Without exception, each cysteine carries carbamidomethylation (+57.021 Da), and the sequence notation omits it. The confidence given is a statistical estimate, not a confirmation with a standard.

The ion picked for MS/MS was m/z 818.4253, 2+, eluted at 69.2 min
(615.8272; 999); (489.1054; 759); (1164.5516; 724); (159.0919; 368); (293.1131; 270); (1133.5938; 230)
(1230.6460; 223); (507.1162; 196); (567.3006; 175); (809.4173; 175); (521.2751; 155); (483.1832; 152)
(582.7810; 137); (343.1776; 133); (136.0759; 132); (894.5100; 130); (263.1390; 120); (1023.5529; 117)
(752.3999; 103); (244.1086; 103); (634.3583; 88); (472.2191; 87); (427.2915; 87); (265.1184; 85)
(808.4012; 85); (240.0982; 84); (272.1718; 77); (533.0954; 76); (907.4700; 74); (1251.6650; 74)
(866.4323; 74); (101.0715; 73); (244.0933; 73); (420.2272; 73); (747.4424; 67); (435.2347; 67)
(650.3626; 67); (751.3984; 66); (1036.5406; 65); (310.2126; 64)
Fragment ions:
y3: 420.23
y4: 521.28
y5: 634.36
y6: 747.44
y7: 894.51
y8: 1023.55
y10: 1251.67
b2-NH3: 240.10
b4-NH3: 483.18
a1: 101.07
precursor-H2O²⁺: 809.42
Best candidate: QQQDLEFLITCIK
Match probability: 99%
Close rivals: none
Mods: only the fixed ones
Molecular formula: C72H118N18O23S
Calculated mass: 1634.8338 Da
Precursor mass error: +1.4 ppm
Explained intensity: 17%
Protein match: Uncharacterized protein LOC116297536 (LOC116297536, A0A6P8I1H7)
Residues: 47-59
Measured neutral mass: 1634.836 Da

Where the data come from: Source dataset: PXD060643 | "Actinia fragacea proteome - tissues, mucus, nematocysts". The biological material was derived from Actinia fragacea. Experimental condition: extract: SDT buffer protein extract, trypsin digest. The protein sample was treated with trypsin for digestion. Note that the data were acquired on Q Exactive HF with HCD fragmentation.